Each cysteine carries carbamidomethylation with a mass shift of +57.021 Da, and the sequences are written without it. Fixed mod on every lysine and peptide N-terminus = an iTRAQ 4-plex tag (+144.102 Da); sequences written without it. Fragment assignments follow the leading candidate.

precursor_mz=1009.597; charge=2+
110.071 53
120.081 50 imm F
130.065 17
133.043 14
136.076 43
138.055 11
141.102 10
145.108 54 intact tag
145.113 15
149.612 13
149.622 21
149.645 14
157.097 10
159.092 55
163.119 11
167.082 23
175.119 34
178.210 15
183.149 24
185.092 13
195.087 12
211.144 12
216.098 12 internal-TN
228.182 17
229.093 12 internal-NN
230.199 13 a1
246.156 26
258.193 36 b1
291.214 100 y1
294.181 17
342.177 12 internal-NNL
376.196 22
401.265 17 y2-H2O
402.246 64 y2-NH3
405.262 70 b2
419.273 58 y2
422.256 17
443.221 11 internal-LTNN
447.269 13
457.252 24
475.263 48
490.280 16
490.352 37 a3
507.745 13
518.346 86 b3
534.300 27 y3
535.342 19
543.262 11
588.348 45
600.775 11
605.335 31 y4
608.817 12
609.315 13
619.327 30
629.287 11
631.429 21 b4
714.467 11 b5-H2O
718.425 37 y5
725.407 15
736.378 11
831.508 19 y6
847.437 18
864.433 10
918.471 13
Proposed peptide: IFLLTNNNLLLADQK, 99%
Mods: only the fixed ones; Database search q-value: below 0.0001; Source protein: Unconventional myosin-Ib (Myo1b, P46735); Position in protein: 978-992; Taxon: Mus musculus

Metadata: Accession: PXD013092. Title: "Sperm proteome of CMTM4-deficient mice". The sample is from Mus musculus. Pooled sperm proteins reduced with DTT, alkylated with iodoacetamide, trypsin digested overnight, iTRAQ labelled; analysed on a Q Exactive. Experimental condition: material: sperm; itraq mix: Cmtm4 knockout and wild type. For digestion, trypsin was used. Instrument for these spectra: Q Exactive.